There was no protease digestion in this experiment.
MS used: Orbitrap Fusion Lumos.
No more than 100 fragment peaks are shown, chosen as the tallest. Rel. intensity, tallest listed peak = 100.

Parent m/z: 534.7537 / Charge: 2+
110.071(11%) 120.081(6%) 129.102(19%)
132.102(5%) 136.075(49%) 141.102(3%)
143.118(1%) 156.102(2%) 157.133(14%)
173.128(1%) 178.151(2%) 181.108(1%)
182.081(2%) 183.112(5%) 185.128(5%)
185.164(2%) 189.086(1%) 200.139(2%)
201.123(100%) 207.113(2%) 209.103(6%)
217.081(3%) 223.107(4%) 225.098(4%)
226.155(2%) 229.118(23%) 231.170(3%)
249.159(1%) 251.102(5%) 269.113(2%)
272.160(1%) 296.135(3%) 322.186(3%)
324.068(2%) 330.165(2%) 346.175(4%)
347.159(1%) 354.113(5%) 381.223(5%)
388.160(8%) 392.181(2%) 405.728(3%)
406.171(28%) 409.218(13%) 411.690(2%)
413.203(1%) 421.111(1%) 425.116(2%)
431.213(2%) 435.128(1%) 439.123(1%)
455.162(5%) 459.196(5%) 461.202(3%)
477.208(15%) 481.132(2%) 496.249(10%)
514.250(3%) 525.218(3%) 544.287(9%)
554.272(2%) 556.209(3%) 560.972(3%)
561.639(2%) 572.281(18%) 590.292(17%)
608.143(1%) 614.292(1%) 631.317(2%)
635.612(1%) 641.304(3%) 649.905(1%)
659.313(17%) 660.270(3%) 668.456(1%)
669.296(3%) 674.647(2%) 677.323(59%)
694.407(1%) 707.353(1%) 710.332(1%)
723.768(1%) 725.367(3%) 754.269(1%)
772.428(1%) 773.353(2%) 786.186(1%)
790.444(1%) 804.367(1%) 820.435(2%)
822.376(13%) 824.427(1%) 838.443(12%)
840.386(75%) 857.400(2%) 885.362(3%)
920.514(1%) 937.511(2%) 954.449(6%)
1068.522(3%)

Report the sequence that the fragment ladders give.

The precursor appears at m/z 534.7537 with charge 2+; its neutral mass is 1067.493 Da.

The y ladder begins at 19.018 (water plus a proton) and is read from the C-terminus:
y1 182.081: +163.063 = Y
y2 269.113: +87.032 = S
y3 406.171: +137.058 = H
y4 477.208: +71.037 = A
y5 590.292: +113.084 = L/I
y6 677.323: +87.031 = S
y7 840.386: +163.063 = Y
Final y -> MH+: 228.11 = possibly D + L/I, or E + V

We read the b series from the N-terminus, starting from a proton (1.007):
b2 229.118: +228.111 = possibly D + L/I, or E + V, or M + P
b3 392.181: +163.063 = Y

What the steps support is [228.111]YSLAHSY; they leave the rest open. Leu and Ile weigh the same, so both are written L.

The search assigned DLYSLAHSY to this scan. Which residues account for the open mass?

DL accounts for the 228.111 gap (calc. 228.111).
Peptide mass: 1067.492 Da (calculated).

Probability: 99%
Assignments: 201.123 a2, 840.386 y7, 677.323 y6, 136.075 Y immonium, 406.171 y3, 229.118 b2, 572.281 y5-H2O, 659.313 y6-H2O, 590.292 y5, 477.208 y4, 157.133 int LA-CO, 822.376 y7-H2O, 409.218 int SLAH, 110.071 H immonium, 388.160 y3-H2O, 209.103 int AH, 459.196 y4-H2O, 185.128 int LA, 251.102 y2-H2O, 225.098 int HS, 461.202 b4-H2O, 296.135 int AHS, 322.186 int LAH, 269.113 y2, 182.081 y1, 392.181 b3, 411.690 y7-H2O++, 272.160 int SLA, 181.108 int AH-CO